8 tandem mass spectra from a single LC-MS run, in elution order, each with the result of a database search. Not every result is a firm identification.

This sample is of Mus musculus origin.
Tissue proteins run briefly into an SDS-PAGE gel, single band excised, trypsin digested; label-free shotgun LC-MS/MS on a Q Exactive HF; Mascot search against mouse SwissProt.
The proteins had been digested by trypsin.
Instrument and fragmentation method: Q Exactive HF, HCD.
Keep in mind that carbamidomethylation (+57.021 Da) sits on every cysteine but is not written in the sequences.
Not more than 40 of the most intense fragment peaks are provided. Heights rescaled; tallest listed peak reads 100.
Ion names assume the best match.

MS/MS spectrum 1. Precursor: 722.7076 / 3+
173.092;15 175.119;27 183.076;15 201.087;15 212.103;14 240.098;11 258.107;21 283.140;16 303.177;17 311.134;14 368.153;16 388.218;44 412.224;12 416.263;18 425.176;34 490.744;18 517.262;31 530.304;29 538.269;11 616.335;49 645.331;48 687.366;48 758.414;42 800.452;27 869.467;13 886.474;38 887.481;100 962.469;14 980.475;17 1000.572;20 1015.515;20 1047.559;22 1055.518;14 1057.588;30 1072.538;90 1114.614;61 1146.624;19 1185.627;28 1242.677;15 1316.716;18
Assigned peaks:
- y1, 175.119
- y2, 303.177
- y3, 416.263
- y4, 530.304
- y5, 645.331
- y6, 758.414
- y7, 886.474
- y8, 1015.515
- y9, 1072.538
- y10, 1185.627
- y9-NH3, 1055.518
- internal-HADT, 425.176
- y7 13C, 887.481
Putative peptide: KKHADTVAELGEQIDNLQR at M+1
Probability: 0.90
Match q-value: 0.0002
Protein match: Myosin, heavy polypeptide 13, skeletal muscle (Myh13, B1AR69)
Precursor neutral mass: 2165.101 Da (M+1 peak)

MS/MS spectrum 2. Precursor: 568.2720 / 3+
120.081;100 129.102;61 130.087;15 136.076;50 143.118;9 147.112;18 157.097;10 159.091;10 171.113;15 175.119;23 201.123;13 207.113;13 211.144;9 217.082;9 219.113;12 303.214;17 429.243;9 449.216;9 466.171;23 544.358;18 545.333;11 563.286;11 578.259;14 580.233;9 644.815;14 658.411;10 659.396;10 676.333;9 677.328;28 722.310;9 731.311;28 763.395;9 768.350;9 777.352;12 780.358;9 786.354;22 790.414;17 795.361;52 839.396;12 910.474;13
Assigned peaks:
- y1, 147.112
- y2, 303.214
- y4, 544.358
- y9++, 563.286
- y10++, 644.815
- y13++, 795.361
- b2, 171.113
- y1-H2O, 129.102
- y1-NH3, 130.087
- y13-H2O++, 786.354
- a2, 143.118
- immonium Y, 136.076
Putative peptide: IGEDYISDLDQLRK and a potassium ion in place of a proton (+37.956 Da), position not fixed by the fragments
Probability: 0.90
Protein match: Glycogen phosphorylase, muscle form (Pygm, Q9WUB3)
Precursor neutral mass: 1701.794 Da

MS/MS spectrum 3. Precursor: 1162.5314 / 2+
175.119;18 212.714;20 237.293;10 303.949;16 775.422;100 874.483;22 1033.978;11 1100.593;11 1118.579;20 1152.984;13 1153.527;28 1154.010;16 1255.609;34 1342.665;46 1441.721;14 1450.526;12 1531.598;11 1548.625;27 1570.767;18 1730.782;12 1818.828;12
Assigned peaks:
- y1, 175.119
- y6, 775.422
- y7, 874.483
- y9, 1118.579
- y10, 1255.609
- y11, 1342.665
- y12, 1441.721
- y13, 1570.767
- y14, 1730.782
- b14, 1548.625
- p-NH3++, 1153.527
Putative peptide: EGATFSCEVSHDEVPGLWFR at M+1
Probability: 0.90
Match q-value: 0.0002
Protein match: non-specific serine/threonine protein kinase (Obscn, J9JIB2)
Precursor neutral mass: 2323.048 Da (M+1 peak)

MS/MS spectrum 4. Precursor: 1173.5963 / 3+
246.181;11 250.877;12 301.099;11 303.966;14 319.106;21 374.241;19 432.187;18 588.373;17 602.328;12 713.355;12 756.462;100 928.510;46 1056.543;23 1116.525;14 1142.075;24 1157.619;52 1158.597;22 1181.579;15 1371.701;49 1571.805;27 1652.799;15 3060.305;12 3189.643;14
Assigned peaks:
- y2, 246.181
- y3, 374.241
- y5, 588.373
- y7, 756.462
- y9, 928.510
- y11, 1157.619
- y13, 1371.701
- y15, 1571.805
- b3, 319.106
- b4, 432.187
- b3-H2O, 301.099
- b7-H2O, 713.355
Putative peptide: CSALLSVKEPATIM[+15.9949]EEAVSIDVTQGDPATLQVK at M+2
Probability: 0.80
Not ruled out: CSALLSVKEP[+15.9949]ATIMEEAVSIDVTQGDPATLQVK at M+2 (0.05)
Too few site-determining ions to place the modification firmly.
Protein match: Titin (Ttn, A2ASS6)
Precursor neutral mass: 3517.767 Da (M+2 peak)

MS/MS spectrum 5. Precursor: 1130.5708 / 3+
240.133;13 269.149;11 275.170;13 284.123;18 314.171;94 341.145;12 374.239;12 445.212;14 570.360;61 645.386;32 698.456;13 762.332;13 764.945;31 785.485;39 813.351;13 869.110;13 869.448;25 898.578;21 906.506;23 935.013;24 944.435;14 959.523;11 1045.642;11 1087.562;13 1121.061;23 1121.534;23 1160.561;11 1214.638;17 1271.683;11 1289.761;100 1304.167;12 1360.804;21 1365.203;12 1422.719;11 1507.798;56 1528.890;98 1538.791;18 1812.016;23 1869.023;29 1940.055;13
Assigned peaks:
- y2, 275.170
- y3, 374.239
- y5, 570.360
- y6, 698.456
- y7, 785.485
- y8, 898.578
- y9, 1045.642
- y11, 1289.761
- y11++, 645.386
- y12, 1360.804
- y14, 1528.890
- y14++, 764.945
- y17, 1812.016
- y17++, 906.506
- y18, 1869.023
- y18++, 935.013
- y19, 1940.055
- y23++, 1214.638
- y26++, 1365.203
- y27++, 1422.719
- b3, 314.171
- b4, 445.212
- b7, 762.332
- b9-H2O, 944.435
- internal-PAA, 240.133
- internal-PGE, 284.123
- internal-GPGE, 341.145
Putative peptide: DVVMTDTSITEEQ[+0.9840]AGPGEPAAPFFISKPVVQK
Probability: 0.75
Not ruled out: DVVMTDTSITEEQAGPGEPAAPFFISKPVVQK at M+1 (0.15)
Deamidation and a 13C precursor both add about 1 Da.
Protein match: Titin (Ttn, A2ASS6)
Precursor neutral mass: 3388.691 Da

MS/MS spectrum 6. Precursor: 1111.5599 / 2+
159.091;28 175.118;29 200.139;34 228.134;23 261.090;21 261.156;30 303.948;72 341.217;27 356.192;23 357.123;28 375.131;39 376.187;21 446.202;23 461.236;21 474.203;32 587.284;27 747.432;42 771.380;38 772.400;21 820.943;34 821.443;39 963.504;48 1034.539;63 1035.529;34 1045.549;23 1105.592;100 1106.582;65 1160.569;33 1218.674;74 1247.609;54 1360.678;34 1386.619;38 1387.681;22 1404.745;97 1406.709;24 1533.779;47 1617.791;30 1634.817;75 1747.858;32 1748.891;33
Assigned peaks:
- y1, 175.118
- y6, 747.432
- y8, 963.504
- y9, 1034.539
- y10, 1105.592
- y11, 1218.674
- y12, 1404.745
- y13, 1533.779
- y14, 1634.817
- b2, 261.090
- b3, 375.131
- b4, 474.203
- b5, 587.284
- y14-NH3, 1617.791
- b3-H2O, 357.123
- a4, 446.202
- immonium W, 159.091
Putative peptide: EMNVLTEWLAATDTELTKR at M+1
Probability: 0.99
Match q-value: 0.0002
Protein match: Dystrophin (Dmd, P11531)
Precursor neutral mass: 2221.105 Da (M+1 peak)

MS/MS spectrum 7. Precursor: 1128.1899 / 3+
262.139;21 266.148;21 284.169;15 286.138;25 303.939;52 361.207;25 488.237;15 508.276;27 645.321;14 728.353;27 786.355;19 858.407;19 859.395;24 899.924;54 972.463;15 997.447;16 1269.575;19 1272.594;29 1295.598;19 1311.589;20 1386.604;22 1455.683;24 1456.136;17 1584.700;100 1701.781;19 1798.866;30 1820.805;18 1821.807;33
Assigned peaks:
- y2, 262.139
- y3, 361.207
- y4, 508.276
- y6, 728.353
- y7, 859.395
- y12, 1272.594
- y16, 1701.781
- y17, 1798.866
- y17++, 899.924
- b3, 286.138
- b12, 1269.575
- b14, 1584.700
- b9-H2O, 858.407
- internal-PPA, 266.148
Putative peptide: VADTSSTTIELEWEPPAFNGGGEIMGYFVDK plus a sodium ion in place of a proton (+21.982 Da), site not determined
Probability: 0.40
Not ruled out: anything else (0.60)
Precursor neutral mass: 3381.548 Da

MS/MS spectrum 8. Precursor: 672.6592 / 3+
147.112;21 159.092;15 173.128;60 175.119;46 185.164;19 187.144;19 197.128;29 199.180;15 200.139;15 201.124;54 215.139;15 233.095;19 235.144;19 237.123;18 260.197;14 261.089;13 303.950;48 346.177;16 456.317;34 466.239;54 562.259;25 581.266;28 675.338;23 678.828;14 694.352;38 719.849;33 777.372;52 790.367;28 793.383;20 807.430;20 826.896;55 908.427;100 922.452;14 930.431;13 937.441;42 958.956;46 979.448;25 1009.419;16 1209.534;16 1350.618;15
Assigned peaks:
- y1, 175.119
- y3, 466.239
- y4, 581.266
- y5, 694.352
- y6, 807.430
- y7, 922.452
- y12++, 777.372
- y13++, 826.896
- y14++, 908.427
- y15++, 958.956
- b2, 201.124
- b10, 1209.534
- b3-H2O, 346.177
- a2, 173.128
Putative peptide: VTYVDFLAYDILDQYR plus a sodium ion in place of a proton (+21.982 Da), site not determined
Probability: 0.90
Precursor neutral mass: 2014.956 Da